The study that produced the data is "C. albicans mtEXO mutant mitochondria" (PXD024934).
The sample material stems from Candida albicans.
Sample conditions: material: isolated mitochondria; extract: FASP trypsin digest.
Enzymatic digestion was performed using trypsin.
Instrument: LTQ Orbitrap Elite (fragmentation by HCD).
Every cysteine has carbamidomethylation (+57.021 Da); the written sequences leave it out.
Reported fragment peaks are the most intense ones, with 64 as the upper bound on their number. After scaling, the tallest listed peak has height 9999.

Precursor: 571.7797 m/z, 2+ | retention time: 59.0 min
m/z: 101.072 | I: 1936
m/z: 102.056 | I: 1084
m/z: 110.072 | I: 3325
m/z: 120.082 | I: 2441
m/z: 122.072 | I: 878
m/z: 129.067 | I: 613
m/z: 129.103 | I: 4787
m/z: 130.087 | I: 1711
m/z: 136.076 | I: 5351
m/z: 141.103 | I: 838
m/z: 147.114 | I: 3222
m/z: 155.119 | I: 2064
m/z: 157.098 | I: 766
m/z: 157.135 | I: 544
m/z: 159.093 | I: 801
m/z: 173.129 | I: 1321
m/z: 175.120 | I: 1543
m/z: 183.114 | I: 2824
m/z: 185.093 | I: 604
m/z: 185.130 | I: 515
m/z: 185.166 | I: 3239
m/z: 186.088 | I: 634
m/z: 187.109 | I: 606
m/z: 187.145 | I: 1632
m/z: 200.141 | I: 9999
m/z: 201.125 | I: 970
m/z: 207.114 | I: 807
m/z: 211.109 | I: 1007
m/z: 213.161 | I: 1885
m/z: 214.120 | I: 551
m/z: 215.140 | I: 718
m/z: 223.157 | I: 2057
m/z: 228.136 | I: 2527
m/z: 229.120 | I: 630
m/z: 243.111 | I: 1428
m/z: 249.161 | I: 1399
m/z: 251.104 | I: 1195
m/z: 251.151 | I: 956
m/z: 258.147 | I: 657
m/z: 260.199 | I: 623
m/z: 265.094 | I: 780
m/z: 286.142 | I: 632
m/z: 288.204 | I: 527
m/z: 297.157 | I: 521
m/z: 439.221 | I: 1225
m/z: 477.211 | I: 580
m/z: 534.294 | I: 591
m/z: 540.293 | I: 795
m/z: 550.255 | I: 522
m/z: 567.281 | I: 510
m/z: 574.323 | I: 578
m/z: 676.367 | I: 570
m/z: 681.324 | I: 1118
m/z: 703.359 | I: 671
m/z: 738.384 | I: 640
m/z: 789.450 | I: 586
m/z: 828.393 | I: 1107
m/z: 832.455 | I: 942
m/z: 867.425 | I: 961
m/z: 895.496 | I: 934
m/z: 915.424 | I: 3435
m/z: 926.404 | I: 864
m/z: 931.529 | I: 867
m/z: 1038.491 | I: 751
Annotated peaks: immonium Q 101.072, immonium E 102.056, immonium F 120.082, y(1)-H2O 129.103, y(1)-NH3 130.087, immonium Y 136.076, y(1) 147.114, a(2) 200.141, b(2)-NH3 211.109, b(2) 228.136, y(2)-H2O 258.147, b(3)-H2O 297.157, y(3) 439.221, internal SFNQ 477.211, y(4)-NH3 550.255, y(4) 567.281, y(5) 681.324, y(6) 828.393, y(7) 915.424
Call: NLSFNQYEK - 0.99
PTMs: none; Elemental formula: C51H75N13O17; Theoretical neutral mass: 1141.5404 Da; Precursor mass error: +3.9 ppm; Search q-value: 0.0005; Protein match: AAA+ ATPase domain-containing protein (CAALFM_CR03640CA, Q5A026); Position in protein: 73-81